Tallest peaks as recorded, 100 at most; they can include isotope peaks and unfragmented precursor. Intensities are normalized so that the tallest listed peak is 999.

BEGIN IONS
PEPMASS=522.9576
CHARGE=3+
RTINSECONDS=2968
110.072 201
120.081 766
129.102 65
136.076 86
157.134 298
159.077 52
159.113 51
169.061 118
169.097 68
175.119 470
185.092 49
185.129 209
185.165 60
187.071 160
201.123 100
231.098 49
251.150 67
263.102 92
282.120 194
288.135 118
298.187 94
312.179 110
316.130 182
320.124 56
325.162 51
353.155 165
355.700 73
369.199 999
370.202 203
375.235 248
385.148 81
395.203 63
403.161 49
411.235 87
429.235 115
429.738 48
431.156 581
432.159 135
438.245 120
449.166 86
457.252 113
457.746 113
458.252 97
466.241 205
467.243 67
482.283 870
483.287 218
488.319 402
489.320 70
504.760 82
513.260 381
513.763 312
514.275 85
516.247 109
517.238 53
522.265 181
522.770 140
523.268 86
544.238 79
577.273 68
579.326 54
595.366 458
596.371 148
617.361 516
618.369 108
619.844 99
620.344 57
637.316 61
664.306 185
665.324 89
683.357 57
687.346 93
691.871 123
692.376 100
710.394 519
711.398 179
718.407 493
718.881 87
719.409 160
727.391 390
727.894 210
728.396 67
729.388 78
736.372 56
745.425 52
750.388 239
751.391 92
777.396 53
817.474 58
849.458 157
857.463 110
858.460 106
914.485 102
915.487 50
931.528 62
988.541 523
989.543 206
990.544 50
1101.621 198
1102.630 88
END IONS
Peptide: IAGSHIGNVTELSIR, probability 0.99
Chemical formula: C67H115N21O22
Theoretical neutral mass: 1565.8526 Da
Precursor error: -1.0 ppm
Explained intensity: 43%
Backbone bonds with an ion: 12 of 14
Observed mass: 1565.851 Da
Fragment ions: 988.541: y9; 617.361: y5; 718.407: y6; 175.119: y1; 488.319: y4; 727.391: y14 2+; 157.134: a2; 375.235: y3; 750.388: b8; 727.894: y14 2+ iso1; 185.129: b2; 989.543: y9 iso1; 466.241: b5; 110.072: Imm-H; 1101.621: y10; 282.120: int. GSH; 353.155: int. AGSH; 719.409: y6 iso1; 849.458: b9; 691.871: y13 2+; 438.245: a5; 457.746: y8-NH3 2+; 618.369: y5 iso1; 914.485: y8-NH3; 692.376: y13 2+ iso1; 619.844: y11 2+; 458.252: y8-NH3 2+ iso1; 751.391: b8 iso1; 1102.630: y10 iso1; 718.881: y14-NH3 2+; 489.320: y4 iso1; 467.243: b5 iso1; 728.396: y14 2+ iso2; 395.203: int. GSHI; 931.528: y8; 817.474: y7; 620.344: y11 2+ iso1; 683.357: y13-NH3 2+; 579.326: b6; 915.487: y8-NH3 iso1; 990.544: y9 iso2
Another precursor seems to contribute: EGFDLLGHR/2 at m/z 522.27, with 187.071: b2; 312.179: y2; 369.199: y3; 449.166: b4; 482.283: y4; 595.366: y5; 710.394: y6; 857.463: y7

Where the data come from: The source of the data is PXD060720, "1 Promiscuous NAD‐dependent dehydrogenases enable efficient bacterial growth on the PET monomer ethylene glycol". Organism of origin: Paracoccus denitrificans SD1. Conditions of this sample: material: cells. Digestion: trypsin. Spectra were acquired by HCD fragmentation; the instrument was Orbitrap Exploris 480.